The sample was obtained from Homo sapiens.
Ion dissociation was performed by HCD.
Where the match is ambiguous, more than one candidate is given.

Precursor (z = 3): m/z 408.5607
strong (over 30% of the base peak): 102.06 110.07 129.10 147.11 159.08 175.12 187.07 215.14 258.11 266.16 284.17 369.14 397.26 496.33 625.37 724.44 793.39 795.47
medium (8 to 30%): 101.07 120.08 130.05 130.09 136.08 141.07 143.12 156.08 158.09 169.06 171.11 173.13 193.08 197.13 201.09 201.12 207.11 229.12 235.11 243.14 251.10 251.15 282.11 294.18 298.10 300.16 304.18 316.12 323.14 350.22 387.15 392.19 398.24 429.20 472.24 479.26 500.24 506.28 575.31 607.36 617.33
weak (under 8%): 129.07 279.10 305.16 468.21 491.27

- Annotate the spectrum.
  147.11: y1, 284.17: y2, 397.26: y3, 496.33: y4, 625.37: y5, 724.44: y6, 795.47: y7, 398.24: y7^2, 491.27: y9^2, 243.14: b2, 300.16: b3, 429.20: b4, 500.24: b5, 129.10: y1-18, 130.09: y1-17, 266.16: y2-18, 607.36: y5-18, 304.18: y5-18^2, 215.14: a2, 472.24: a5, 258.11: internal GEA, 298.10: internal EGE-18, 316.12: internal EGE, 350.22: internal VIH, 387.15: internal EGEA, 479.26: internal EVIH, 102.06: imm(E), 110.07: imm(H)

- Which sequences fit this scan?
  LEGEAVEVIHK
Conf.: 0.99

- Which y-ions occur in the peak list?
  y1, y2, y3, y4, y5, y6, y7 and y9.

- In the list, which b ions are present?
  b2, b3, b4 and b5.

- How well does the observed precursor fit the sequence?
  We calculate m/z 408.5592, so the error is +3.7 ppm.

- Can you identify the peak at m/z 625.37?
  The identity of the m/z 625.37 peak is y5: the last 5 residues (EVIHK), charge 1+.